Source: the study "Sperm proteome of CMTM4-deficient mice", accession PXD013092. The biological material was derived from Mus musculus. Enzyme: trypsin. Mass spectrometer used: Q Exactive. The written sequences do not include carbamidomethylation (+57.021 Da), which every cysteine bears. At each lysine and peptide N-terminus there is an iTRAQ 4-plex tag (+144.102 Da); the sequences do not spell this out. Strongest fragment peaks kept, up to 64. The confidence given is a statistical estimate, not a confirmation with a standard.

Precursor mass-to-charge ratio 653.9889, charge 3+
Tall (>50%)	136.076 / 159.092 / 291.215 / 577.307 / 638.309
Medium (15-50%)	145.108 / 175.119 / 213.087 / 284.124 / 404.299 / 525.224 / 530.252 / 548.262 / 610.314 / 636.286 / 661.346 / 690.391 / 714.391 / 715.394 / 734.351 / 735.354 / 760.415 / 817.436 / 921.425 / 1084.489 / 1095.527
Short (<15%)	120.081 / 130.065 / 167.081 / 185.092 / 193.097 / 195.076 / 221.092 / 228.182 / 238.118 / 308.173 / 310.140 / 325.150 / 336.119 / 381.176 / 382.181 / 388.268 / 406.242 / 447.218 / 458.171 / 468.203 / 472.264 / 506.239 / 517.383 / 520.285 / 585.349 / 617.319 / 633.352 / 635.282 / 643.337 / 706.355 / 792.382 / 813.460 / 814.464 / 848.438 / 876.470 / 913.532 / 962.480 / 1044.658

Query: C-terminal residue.
Lysine, written K.

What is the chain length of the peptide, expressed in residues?
Peptide length = 14 residues.

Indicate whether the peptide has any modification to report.
The answer is no.

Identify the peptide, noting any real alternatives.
{"YCGLPGEYWLGNDK": "99%"}

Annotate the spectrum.
638.309 = b4, 291.215 = y1, 159.092 = Imm-W, 577.307 = y4, 136.076 = Imm-Y, 525.224 = b3, 610.314 = a4, 921.425 = b7, 690.391 = y5, 284.124 = PGE internal, 1084.489 = b8, 145.108 = whole tag, 406.242 = y2, 520.285 = y3, 876.470 = y6, 792.382 = b6, 308.173 = b1, 468.203 = b2

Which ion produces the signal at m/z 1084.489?
m/z 1084.489 represents b8, namely the first 8 residues (YCGLPGEY), charge 1+.